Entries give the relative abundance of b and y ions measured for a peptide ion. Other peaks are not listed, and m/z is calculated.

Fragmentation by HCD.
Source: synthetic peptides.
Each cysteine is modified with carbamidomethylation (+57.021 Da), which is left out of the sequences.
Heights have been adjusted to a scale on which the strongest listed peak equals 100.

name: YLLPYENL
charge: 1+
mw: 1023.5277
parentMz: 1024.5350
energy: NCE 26
mz: [635.304,748.388,277.155,779.397,375.187,390.239,487.292,538.251,650.355,893.440]
intensity: [100.00,18.01,7.00,6.00,4.00,2.00,2.00,2.00,2.00,2.00]
assignment: ["y5","y6","b2","b6","y3","b3","b4","y4","b5","b7"]

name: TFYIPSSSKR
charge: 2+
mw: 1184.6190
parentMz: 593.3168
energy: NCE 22
mz: [661.363,412.187,937.510,249.123,469.259,525.271,774.447,331.185,387.727,542.793,175.119,564.310]
intensity: [100.00,50.98,24.00,22.00,20.00,18.01,13.00,5.00,3.00,3.00,2.00,2.00]
assignment: ["y6","b3","y8","b2","y8++","b4","y7","y6++","y7++","y9++","y1","y5"]

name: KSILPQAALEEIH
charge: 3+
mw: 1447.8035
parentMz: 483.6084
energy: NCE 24
mz: [640.330,527.246,369.729,442.302,711.367,334.211,782.404,667.414,738.451,809.488,320.669,504.261,156.077,405.248,539.355,356.187,398.203,269.161,391.706,329.218,270.181,461.790,560.803,922.572,910.463,216.134,264.127]
intensity: [100.00,87.01,81.98,71.00,62.01,60.99,60.01,56.98,56.98,36.01,32.01,31.01,26.00,24.00,21.00,18.01,17.00,16.00,8.00,6.00,5.00,4.00,4.00,3.00,2.00,1.00,1.00]
assignment: ["y5","y4","b7++","b4","y6","b6++","y7","b6","b7","b8","y5++","y9++","y1","b8++","b5","y6++","y3","y2","y7++","b3","b5++","b9++","y10++","b9","y8","b2","y4++"]

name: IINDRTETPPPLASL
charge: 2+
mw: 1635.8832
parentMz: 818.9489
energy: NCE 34
mz: [943.484,569.299,694.413,597.361,842.437,520.772,219.134,617.825,1347.727,500.308,132.102,227.175,1418.764,612.346,1040.537,472.246,709.886,1410.722,290.171,674.367,713.394,1137.590,341.218,1181.652,795.461,1296.679]
intensity: [100.00,72.02,60.01,52.00,48.00,37.01,25.00,24.00,16.00,12.00,11.00,11.00,10.00,8.00,8.00,7.00,7.00,7.00,5.00,4.00,4.00,4.00,2.00,2.00,1.00,1.00]
assignment: ["b8","b10++","y7","y6","b7","b9++","y2","b11++","b12","y5","y1","b2","b13","b5","b9","b8++","b13++","y13","y3","b12++","b6","b10","b3","y11","y8","y12"]

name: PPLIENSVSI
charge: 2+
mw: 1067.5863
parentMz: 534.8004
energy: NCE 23
mz: [219.134,850.467,132.102,937.499,751.398,421.281,550.324,664.366]
intensity: [100.00,75.98,36.01,32.01,30.00,15.00,4.00,4.00]
assignment: ["y2","b8","y1","b9","b7","b4","b5","b6"]

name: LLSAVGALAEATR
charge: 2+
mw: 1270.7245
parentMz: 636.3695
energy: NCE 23
mz: [788.426,1045.564,227.175,484.313,547.283,887.495,660.367,385.245,731.405,476.246,523.285,314.207,612.372,958.532,725.456,347.204,541.334,276.167,444.251,579.828,796.493,175.119,479.769,925.535]
intensity: [100.00,43.99,31.01,30.00,26.00,26.00,20.00,15.00,15.00,13.00,12.00,10.00,9.00,9.00,7.00,6.00,5.00,4.00,4.00,4.00,4.00,2.00,1.00,1.00]
assignment: ["y8","y11","b2","b5","y5","y9","y6","b4","y7","y4","y11++","b3","b7","y10","b8","y3","b6","y2","y9++","y12++","b9","y1","y10++","b10"]

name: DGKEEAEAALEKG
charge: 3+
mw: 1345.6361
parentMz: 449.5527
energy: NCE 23
mz: [446.261,517.298,588.335,759.316,630.273,333.177,380.161,415.680,259.153,830.353,204.134,294.671,559.236,315.640,451.199,717.378,223.634,901.390,280.122,359.193,616.312,173.056,301.151,430.193,394.711,587.801]
intensity: [100.00,87.01,66.99,50.98,49.00,41.99,40.99,36.01,25.00,25.00,23.00,23.00,23.00,15.00,12.00,11.00,9.00,7.00,4.00,4.00,4.00,3.00,3.00,2.00,1.00,1.00]
assignment: ["y4","y5","y6","b7","b6","y3","b7++","b8++","y5++","b8","y2","y6++","b5","b6++","b9++","y7","y4++","b9","b5++","y7++","y12++","b2","b3","b4","y8++","y11++"]